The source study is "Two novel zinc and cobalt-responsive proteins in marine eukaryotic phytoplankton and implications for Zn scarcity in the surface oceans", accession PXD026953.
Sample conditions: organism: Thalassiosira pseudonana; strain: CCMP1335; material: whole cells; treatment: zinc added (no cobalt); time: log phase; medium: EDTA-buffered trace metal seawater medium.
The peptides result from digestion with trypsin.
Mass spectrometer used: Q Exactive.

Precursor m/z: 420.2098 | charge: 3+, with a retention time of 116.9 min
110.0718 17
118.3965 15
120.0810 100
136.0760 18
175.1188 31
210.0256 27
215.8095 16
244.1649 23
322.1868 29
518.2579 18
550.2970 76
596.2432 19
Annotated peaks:
175.1188  y1
322.1868  y2
550.2970  y4
596.2432  b6
110.0718  imm H
120.0810  imm F
Top hit: QAHDSGIDIFR (90%)
Modified residues: none; Molecular formula: C54H83N17O18; Matched intensity: 70%; Cleavages seen: 4 of 10; Source protein: Pyruvate carboxylase (THAPSDRAFT_269908, B8CE42); Location: 642-652; Observed mass: 1257.608 Da; Residues the ladder does not order: Q1-G6, D8-I9